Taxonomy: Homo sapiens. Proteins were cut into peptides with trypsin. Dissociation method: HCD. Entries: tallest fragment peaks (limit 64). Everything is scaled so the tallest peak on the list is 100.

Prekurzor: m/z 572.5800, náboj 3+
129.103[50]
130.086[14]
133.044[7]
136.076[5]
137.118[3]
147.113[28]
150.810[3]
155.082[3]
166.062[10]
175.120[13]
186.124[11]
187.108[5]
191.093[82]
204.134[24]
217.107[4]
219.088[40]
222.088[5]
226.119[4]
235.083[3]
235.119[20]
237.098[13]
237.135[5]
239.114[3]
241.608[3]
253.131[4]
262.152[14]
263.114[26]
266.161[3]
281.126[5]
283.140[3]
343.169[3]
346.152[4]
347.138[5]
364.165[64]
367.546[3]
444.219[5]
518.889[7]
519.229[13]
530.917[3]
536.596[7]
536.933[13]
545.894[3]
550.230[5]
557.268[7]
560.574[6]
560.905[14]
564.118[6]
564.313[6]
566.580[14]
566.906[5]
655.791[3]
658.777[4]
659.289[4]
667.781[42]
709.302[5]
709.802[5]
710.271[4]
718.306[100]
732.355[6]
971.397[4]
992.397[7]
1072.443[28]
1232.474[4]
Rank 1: [+42.0106]-THTGERPNAC[+57.0215]ADC[+57.0215]GK - firm
Formula: C66H106N24O26S2; Calculated monoisotopic mass: 1714.7152 Da; Bond coverage: 7 of 14; Source protein: Zinc finger protein 787 (ZNF787, Q6DD87); Precursor neutral mass: 1714.718 Da
Marked peaks: 129.10 (y_1-H2O), 130.09 (y_1-NH3), 133.04 (immonium C(cam)), 147.11 (y_1), 186.12 (y_2-H2O), 187.11 (y_2-NH3), 204.13 (y_2), 239.11 (int(HT)), 253.13 (a_2), 263.11 (b_2-H2O), 281.13 (b_2), 283.14 (int(PNA)), 346.15 (y_3-H2O), 347.14 (y_3-NH3), 364.17 (y_3), 444.22 (int(TGER)), 550.23 (y_5), 566.58 (p-H2O+++), 566.91 (p-NH3+++), 658.78 (y_12-H2O++), 667.78 (y_12++), 709.30 (y_13-H2O++), 709.80 (y_13-NH3++), 718.31 (y_13++), 992.40 (y_9)